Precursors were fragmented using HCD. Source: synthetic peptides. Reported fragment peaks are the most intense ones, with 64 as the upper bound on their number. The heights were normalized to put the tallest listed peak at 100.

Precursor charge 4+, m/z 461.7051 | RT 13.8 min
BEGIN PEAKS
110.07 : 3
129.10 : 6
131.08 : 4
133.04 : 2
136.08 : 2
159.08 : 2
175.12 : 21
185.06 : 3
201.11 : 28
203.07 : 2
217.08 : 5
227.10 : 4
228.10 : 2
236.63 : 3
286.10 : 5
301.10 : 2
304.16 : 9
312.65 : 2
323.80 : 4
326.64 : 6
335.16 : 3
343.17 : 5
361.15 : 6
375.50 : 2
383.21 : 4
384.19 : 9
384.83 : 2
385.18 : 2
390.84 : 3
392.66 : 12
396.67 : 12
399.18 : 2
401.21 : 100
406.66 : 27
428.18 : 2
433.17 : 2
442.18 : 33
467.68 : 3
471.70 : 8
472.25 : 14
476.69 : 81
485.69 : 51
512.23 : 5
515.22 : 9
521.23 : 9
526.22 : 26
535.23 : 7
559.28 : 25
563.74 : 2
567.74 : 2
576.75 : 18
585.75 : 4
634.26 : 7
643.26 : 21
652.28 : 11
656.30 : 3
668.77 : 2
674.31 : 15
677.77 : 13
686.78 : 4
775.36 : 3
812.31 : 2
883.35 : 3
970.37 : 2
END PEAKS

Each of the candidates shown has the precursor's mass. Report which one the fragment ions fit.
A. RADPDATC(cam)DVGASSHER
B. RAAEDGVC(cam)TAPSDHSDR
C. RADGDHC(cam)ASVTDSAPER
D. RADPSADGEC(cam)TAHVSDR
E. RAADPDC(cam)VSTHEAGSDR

Candidate C, RADGDHC(cam)ASVTDSAPER. Looking at matched b and y ions, we get 3 for A, 1 for B, 24 for C, 2 for D and 1 for E.

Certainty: 99%
Assigned peaks:
* 175.12 = y1
* 304.16 = y2
* 401.21 = y3
* 201.11 = y3 2+
* 472.25 = y4
* 236.63 = y4 2+
* 559.28 = y5
* 674.31 = y6
* 775.36 = y7
* 343.17 = b3
* 515.22 = b5
* 652.28 = b6
* 326.64 = b6 2+
* 812.31 = b7
* 406.66 = b7 2+
* 883.35 = b8
* 442.18 = b8 2+
* 970.37 = b9
* 485.69 = b9 2+
* 535.23 = b10 2+
* 585.75 = b11 2+
* 390.84 = b11 3+
* 643.26 = b12 2+
* 686.78 = b13 2+
* 383.21 = y3-H2O
* 384.19 = y3-NH3
* 656.30 = y6-H2O
* 433.17 = b8-H2O 2+
* 476.69 = b9-H2O 2+
* 526.22 = b10-H2O 2+
* 576.75 = b11-H2O 2+
* 677.77 = b13-H2O 2+
* 131.08 = int. AS-CO
* 159.08 = int. AS
* 185.06 = int. DS-H2O
* 203.07 = int. DS
* 217.08 = int. TD
* 227.10 = int. PE
* 110.07 = immonium H
* 133.04 = immonium C(cam)